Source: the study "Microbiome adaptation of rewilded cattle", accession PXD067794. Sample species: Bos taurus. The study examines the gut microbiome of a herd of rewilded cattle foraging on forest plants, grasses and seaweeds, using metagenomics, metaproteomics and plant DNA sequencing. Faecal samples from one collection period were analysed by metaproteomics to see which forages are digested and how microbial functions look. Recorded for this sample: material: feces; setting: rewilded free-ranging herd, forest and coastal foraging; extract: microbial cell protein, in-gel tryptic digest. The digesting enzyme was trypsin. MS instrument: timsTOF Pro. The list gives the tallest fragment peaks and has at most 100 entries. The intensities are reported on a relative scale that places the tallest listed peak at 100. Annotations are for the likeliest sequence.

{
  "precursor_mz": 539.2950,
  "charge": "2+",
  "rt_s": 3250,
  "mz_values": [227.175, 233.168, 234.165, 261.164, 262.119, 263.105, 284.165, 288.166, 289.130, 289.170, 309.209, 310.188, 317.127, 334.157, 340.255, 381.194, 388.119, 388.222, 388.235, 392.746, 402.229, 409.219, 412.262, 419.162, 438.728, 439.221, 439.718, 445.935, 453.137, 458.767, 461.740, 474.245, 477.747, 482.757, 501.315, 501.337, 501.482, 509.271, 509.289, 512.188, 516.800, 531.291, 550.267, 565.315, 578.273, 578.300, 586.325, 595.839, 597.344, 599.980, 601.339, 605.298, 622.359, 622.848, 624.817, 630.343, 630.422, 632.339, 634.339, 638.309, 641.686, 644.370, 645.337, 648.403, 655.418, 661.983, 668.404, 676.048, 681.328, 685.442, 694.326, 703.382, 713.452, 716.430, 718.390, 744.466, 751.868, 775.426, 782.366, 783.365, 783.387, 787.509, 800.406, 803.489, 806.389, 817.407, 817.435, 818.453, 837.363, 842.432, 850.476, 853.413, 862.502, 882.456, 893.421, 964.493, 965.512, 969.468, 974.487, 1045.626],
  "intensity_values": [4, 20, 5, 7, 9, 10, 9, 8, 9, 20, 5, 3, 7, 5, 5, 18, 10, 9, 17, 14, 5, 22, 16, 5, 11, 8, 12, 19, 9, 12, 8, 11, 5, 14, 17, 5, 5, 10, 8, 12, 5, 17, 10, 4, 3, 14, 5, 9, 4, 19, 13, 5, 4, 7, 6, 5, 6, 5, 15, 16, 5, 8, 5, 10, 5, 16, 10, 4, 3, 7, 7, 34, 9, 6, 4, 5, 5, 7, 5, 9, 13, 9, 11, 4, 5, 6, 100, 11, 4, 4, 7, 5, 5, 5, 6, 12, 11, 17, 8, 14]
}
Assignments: {"y3": 388.235, "y4": 501.315, "y5": 703.382, "y6": 817.435, "y6(2+)": 409.219, "y7": 964.493, "y7(2+)": 482.757, "b2": 261.164, "y6-NH3": 800.406, "y7-NH3(2+)": 474.245, "a2": 233.168}
Leading candidate: LFNW[+15.9949]LVNR
Chance of being right: 0.90
Elemental formula: C51H76N14O12 | Calculated mass: 1076.5767 Da | Error: -1.2 ppm | Intensity explained: 27% | Cleavages seen: 5 of 7 | From protein: Unconventional myosin-Ia (MYO1A, P10568) | Residues: 353-360 | Species: Bos taurus | Observed mass: 1076.575 Da | Order not fixed by the main ion series: V6-R8